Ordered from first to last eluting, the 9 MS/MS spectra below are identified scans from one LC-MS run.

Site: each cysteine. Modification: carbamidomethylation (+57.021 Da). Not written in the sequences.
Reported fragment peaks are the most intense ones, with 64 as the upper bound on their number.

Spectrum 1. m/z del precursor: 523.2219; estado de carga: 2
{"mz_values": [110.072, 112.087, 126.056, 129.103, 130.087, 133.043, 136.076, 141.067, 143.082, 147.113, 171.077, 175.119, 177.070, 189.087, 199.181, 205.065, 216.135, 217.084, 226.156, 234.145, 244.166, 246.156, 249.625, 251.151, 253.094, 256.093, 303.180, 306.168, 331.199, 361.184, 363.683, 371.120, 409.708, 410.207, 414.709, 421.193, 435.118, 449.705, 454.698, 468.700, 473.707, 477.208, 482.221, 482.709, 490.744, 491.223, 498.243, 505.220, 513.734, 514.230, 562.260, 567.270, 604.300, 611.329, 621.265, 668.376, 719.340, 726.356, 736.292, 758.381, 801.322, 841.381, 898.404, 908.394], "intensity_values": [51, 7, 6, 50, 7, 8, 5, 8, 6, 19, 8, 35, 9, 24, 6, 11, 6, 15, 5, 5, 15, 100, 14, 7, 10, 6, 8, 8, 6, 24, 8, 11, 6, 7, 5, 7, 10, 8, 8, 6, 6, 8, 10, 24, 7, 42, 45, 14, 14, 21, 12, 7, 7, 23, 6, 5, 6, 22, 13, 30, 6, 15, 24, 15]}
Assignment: M(+15.99)GDDLHDAR, 0.99
Interpreted peaks: 110.072 -> imm H, 112.087 -> imm R-NH3, 141.067 -> b2-CH4SO, 175.119 -> y1, 177.070 -> a2, 205.065 -> b2, 246.156 -> y2, 249.625 -> y4++, 251.151 -> int. LH, 253.094 -> int. HD, 256.093 -> b3-CH4SO, 306.168 -> y5++, 361.184 -> y3, 363.683 -> y6++, 371.120 -> b4-CH4SO, 421.193 -> y7++, 435.118 -> b4, 449.705 -> y8++, 491.223 -> precursor-CH4SO++, 498.243 -> y4, 611.329 -> y5, 621.265 -> b6-CH4SO, 726.356 -> y6, 736.292 -> b7-CH4SO, 841.381 -> y7, 898.404 -> y8

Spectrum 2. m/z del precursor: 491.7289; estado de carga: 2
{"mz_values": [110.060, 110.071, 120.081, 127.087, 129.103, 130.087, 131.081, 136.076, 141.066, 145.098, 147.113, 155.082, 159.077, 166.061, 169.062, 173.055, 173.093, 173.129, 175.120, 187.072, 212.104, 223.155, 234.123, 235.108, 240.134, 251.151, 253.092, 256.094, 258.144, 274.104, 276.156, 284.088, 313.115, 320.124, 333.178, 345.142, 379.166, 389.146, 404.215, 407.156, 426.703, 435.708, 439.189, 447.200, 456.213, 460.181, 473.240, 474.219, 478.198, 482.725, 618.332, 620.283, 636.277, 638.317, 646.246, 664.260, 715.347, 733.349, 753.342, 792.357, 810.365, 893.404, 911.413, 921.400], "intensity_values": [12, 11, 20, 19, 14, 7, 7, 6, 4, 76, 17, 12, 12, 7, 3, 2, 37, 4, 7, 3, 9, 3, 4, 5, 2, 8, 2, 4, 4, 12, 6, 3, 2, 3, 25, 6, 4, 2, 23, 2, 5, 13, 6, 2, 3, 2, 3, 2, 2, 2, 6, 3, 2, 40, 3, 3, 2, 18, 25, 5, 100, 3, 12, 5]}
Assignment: ATGDFSAGEK, 0.99
Interpreted peaks: 120.081 -> imm F, 129.103 -> y1-H2O, 130.087 -> y1-NH3, 131.081 -> int. TG-CO, 141.066 -> int. TG-H2O, 145.098 -> a2, 147.113 -> y1, 155.082 -> b2-H2O, 159.077 -> int. TG, 169.062 -> int. GE-H2O, 173.055 -> int. GD, 173.093 -> b2, 187.072 -> int. GE, 212.104 -> b3-H2O, 235.108 -> int. FS, 256.094 -> int. TGD-H2O, 258.144 -> y2-H2O, 274.104 -> int. TGD, 276.156 -> y2, 320.124 -> int. GDF, 333.178 -> y3, 345.142 -> b4, 404.215 -> y4, 407.156 -> int. GDFS, 456.213 -> y9++, 473.240 -> y5-H2O, 474.219 -> y5-NH3, 482.725 -> precursor-H2O++, 638.317 -> y6, 753.342 -> y7, 792.357 -> y8-H2O, 810.365 -> y8, 893.404 -> y9-H2O, 911.413 -> y9

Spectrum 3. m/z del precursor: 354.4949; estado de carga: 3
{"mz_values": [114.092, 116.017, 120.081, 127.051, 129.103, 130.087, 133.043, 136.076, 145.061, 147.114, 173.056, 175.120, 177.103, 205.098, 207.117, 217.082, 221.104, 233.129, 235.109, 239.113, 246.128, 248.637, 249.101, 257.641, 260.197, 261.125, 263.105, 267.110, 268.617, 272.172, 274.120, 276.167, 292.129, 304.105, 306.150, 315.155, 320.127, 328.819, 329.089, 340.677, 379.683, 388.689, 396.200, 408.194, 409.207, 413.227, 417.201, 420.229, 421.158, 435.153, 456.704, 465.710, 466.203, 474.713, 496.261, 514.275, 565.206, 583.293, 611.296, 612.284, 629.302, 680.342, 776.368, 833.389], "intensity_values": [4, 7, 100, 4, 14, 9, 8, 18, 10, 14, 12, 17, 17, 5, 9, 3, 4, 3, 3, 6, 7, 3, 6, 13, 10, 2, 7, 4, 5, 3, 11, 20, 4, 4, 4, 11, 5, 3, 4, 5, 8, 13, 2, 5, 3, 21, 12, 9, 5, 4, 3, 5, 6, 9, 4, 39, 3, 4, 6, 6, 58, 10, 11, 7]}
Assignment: DEHPYCIK, 0.90
Interpreted peaks: 129.103 -> y1-H2O, 130.087 -> y1-NH3, 133.043 -> imm C(cam), 136.076 -> imm Y, 147.114 -> y1, 217.082 -> a2, 260.197 -> y2, 340.677 -> y5++, 409.207 -> y6++, 420.229 -> y3, 583.293 -> y4, 680.342 -> y5
Probably co-isolated: INGFDTHTR [z=3] - 175.120 -> y1, 276.167 -> y2, 413.227 -> y3, 514.275 -> y4, 629.302 -> y5, 776.368 -> y6, 833.389 -> y7

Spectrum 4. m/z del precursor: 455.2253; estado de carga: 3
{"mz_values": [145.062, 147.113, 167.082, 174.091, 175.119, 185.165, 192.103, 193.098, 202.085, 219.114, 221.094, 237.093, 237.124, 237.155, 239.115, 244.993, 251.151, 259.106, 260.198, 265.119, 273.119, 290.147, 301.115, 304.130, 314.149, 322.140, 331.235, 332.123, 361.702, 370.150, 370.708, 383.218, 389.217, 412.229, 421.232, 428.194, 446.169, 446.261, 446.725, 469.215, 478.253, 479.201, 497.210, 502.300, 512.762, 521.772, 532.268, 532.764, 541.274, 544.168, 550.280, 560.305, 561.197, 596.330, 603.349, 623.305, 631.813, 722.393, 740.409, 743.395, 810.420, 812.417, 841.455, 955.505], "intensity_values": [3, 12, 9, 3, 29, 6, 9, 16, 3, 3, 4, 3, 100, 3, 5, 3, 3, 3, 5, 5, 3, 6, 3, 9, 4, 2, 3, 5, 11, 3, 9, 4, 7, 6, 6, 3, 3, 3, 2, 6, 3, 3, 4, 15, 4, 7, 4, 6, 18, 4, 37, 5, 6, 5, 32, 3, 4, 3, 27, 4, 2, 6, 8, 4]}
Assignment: TYGSNTHTLVDR, 0.99
Interpreted peaks: 145.062 -> int. GS, 175.119 -> y1, 193.098 -> int. YG-CO, 202.085 -> int. SN, 221.094 -> int. YG, 237.124 -> a2, 239.115 -> int. TH, 259.106 -> int. GSN, 265.119 -> b2, 273.119 -> y2-NH3, 290.147 -> y2, 304.130 -> b3-H2O, 322.140 -> b3, 361.702 -> y6-H2O++, 370.708 -> y6++, 389.217 -> y3, 412.229 -> y7-H2O++, 421.232 -> y7++, 478.253 -> y8++, 502.300 -> y4, 512.762 -> y9-H2O++, 521.772 -> y9++, 541.274 -> y10-H2O++, 550.280 -> y10++, 603.349 -> y5, 623.305 -> y11-NH3++, 631.813 -> y11++, 722.393 -> y6-H2O, 740.409 -> y6, 841.455 -> y7, 955.505 -> y8

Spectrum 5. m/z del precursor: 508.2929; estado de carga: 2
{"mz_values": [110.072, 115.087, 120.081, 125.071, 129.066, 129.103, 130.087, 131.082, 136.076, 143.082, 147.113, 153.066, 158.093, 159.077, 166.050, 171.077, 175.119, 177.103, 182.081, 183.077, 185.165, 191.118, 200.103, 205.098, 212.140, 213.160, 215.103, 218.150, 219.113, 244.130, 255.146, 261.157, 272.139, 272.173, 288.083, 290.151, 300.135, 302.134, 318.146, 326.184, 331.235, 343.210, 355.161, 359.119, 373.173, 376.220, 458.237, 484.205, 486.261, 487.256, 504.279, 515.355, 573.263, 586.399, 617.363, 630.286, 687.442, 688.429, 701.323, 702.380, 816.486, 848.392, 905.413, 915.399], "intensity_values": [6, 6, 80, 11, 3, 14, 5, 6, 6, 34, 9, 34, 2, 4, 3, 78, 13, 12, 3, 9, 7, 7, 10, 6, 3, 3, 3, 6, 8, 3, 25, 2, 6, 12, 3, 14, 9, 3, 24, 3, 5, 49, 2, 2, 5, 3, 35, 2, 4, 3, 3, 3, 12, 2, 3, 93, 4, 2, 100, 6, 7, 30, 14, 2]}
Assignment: AQETAAIIAK, 0.90
Interpreted peaks: 129.103 -> y1-H2O, 130.087 -> y1-NH3, 147.113 -> y1, 183.077 -> b2-NH3, 200.103 -> b2, 218.150 -> y2, 331.235 -> y3, 484.205 -> b5-NH3, 515.355 -> y5, 586.399 -> y6, 687.442 -> y7, 816.486 -> y8

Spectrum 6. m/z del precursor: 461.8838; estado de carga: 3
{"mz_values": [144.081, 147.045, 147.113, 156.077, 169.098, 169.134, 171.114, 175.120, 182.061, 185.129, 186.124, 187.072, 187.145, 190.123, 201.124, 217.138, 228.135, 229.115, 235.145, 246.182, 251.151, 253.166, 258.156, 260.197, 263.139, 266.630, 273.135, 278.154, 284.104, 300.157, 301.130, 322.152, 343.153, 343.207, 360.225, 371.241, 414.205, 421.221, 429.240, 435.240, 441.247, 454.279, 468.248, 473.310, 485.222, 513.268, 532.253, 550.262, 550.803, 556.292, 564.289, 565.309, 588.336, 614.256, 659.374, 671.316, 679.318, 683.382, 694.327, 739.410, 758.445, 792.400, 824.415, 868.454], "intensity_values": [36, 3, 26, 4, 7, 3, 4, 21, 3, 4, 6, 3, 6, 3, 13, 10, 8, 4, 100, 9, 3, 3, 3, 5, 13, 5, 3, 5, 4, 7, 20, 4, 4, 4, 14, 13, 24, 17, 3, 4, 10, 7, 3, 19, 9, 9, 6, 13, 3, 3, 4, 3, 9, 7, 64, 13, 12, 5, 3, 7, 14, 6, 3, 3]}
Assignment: YHIAADVEYM(+15.99)R, 0.90
Interpreted peaks: 175.120 -> y1, 258.156 -> y2-CH4SO, 273.135 -> a2, 301.130 -> b2, 322.152 -> y2, 421.221 -> y3-CH4SO, 485.222 -> y3, 550.262 -> y4-CH4SO, 556.292 -> b5, 614.256 -> y4, 671.316 -> b6

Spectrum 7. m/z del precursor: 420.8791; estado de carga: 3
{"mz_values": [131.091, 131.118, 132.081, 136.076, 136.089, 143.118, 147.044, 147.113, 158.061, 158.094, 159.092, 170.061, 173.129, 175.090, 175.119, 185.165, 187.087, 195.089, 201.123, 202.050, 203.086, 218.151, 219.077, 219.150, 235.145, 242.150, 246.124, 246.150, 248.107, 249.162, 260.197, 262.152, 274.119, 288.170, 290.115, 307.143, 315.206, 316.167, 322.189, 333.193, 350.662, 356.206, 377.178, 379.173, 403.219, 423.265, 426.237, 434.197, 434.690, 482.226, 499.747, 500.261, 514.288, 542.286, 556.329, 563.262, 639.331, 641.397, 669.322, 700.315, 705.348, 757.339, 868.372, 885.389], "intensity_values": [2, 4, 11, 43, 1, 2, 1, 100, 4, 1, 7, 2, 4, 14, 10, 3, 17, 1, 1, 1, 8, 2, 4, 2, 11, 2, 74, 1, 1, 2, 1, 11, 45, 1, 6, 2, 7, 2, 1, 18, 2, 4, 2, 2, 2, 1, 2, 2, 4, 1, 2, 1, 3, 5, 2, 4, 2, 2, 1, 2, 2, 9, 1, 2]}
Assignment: YVLQGHWDSR, 0.90
Interpreted peaks: 136.076 -> imm Y, 158.094 -> y1-NH3, 159.092 -> imm W, 175.119 -> y1, 235.145 -> a2, 262.152 -> y2, 350.662 -> y5++, 377.178 -> y3, 379.173 -> y6++, 434.197 -> y7-H2O++, 434.690 -> y7-NH3++, 499.747 -> y8++, 563.262 -> y4, 700.315 -> y5, 757.339 -> y6, 868.372 -> y7-NH3, 885.389 -> y7

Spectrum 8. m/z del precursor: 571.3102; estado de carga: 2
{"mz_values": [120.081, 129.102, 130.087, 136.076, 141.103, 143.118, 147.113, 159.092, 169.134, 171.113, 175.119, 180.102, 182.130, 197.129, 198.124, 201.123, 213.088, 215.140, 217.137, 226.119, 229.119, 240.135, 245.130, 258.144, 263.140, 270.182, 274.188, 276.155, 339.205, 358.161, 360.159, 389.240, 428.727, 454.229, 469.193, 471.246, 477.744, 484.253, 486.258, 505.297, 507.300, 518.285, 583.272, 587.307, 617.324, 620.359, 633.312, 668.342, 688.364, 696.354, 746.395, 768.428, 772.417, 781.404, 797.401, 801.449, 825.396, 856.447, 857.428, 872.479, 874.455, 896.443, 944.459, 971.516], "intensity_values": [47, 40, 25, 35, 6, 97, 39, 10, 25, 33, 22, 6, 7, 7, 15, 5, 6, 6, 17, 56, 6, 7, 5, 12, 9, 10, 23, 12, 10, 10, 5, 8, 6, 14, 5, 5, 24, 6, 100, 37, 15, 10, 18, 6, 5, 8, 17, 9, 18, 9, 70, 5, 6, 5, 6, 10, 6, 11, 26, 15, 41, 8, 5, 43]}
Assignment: GIPQLDELEK, 0.99
Interpreted peaks: 129.102 -> y1-H2O, 130.087 -> y1-NH3, 143.118 -> a2, 147.113 -> y1, 171.113 -> b2, 198.124 -> int. PQ-CO, 201.123 -> int. LD-CO, 226.119 -> int. PQ, 229.119 -> int. LD, 258.144 -> y2-H2O, 276.155 -> y2, 339.205 -> int. IPQ, 358.161 -> int. LDE, 389.240 -> y3, 428.727 -> y7-H2O++, 454.229 -> int. PQLD, 471.246 -> int. LDEL, 477.744 -> y8-NH3++, 486.258 -> y8++, 518.285 -> y4, 583.272 -> int. PQLDE, 633.312 -> y5, 696.354 -> int. PQLDEL, 746.395 -> y6, 856.447 -> y7-H2O, 857.428 -> y7-NH3, 874.455 -> y7, 971.516 -> y8
Probably co-isolated: AVVALAEVDVR [z=2] - 175.119 -> y1, 270.182 -> b3, 274.188 -> y2, 617.324 -> y5, 688.364 -> y6, 801.449 -> y7

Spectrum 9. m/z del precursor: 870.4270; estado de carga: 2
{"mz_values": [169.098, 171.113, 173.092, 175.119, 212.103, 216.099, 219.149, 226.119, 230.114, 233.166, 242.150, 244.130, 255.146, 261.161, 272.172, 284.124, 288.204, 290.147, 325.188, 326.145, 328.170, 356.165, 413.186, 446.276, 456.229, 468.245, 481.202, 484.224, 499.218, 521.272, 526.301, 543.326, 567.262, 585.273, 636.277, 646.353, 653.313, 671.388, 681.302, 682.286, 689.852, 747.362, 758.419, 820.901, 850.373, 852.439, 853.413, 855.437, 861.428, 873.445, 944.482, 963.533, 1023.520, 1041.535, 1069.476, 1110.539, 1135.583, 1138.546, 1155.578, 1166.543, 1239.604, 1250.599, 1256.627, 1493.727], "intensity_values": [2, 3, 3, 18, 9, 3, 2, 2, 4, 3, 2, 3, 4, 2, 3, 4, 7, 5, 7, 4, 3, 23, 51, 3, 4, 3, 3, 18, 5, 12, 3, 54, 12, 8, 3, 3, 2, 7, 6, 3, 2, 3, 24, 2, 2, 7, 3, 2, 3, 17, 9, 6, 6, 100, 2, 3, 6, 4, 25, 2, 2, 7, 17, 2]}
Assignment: (-17.03)-QMLGATNPADSQPGTIR, 0.99
Interpreted peaks: 169.098 -> int. PA, 171.113 -> int. LG, 173.092 -> int. AT, 175.119 -> y1, 212.103 -> int. NP, 216.099 -> int. TN, 226.119 -> int. QP, 230.114 -> int. GAT, 242.150 -> int. LGA, 284.124 -> int. PAD, 288.204 -> y2, 328.170 -> a3, 356.165 -> b3, 413.186 -> b4, 446.276 -> y4, 456.229 -> a5, 484.224 -> b5, 499.218 -> int. PADSQ, 521.272 -> y10++, 526.301 -> y5-NH3, 543.326 -> y5, 567.262 -> b6-H2O, 585.273 -> b6, 671.388 -> y6, 681.302 -> b7-H2O, 682.286 -> b7-NH3, 758.419 -> y7, 850.373 -> b9-NH3, 855.437 -> y8-H2O, 861.428 -> precursor-H2O++, 873.445 -> y8, 944.482 -> y9, 1023.520 -> y10-H2O, 1041.535 -> y10, 1138.546 -> y11-NH3, 1155.578 -> y11, 1239.604 -> y12-NH3, 1256.627 -> y12

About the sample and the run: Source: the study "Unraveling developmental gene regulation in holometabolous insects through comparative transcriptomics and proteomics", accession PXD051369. Origin (species): Bombyx mori. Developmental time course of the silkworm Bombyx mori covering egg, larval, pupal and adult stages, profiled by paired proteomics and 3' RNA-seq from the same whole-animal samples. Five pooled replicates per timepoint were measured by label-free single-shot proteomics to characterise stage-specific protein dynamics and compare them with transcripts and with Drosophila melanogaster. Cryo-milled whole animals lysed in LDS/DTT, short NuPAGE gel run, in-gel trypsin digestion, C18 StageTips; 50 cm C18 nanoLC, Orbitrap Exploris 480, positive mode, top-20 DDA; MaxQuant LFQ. Sample details: material: whole animal; time: pupa, day 3 post-pupation; stage: pupa. Enzyme: trypsin. Mass spectrometer Orbitrap Exploris 480, fragmentation HCD.